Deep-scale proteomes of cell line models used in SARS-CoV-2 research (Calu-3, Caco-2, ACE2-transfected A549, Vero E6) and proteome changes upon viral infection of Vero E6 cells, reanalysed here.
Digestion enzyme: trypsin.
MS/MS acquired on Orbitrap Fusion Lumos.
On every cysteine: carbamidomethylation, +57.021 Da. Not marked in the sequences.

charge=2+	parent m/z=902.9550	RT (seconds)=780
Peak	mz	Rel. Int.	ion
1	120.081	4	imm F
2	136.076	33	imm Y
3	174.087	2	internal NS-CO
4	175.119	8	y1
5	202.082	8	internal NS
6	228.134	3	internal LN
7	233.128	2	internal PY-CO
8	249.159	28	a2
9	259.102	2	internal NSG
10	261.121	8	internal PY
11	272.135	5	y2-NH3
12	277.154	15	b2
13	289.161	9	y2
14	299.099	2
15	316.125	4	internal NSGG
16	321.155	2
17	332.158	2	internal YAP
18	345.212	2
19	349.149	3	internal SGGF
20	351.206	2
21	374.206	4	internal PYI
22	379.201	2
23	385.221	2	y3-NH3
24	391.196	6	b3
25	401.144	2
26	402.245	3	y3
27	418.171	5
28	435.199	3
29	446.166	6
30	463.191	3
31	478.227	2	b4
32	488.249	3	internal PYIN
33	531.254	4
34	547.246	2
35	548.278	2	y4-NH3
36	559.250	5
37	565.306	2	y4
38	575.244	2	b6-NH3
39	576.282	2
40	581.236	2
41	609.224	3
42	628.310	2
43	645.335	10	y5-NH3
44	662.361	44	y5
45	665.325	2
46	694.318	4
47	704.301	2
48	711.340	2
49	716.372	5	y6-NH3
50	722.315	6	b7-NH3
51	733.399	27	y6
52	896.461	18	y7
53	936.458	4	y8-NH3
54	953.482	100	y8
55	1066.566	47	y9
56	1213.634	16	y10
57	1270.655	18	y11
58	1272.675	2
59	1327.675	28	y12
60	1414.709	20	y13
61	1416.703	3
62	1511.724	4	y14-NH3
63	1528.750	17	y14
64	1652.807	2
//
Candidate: YLNSGGFIGYAPYINR
Est. probability: 99%
Mods: none
Calculated mass: 1803.8944 Da
Precursor mass error: +0.6 ppm
Backbone bonds with an ion: 14 of 15
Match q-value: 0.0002
Order not shown by the fragments: Y1-L2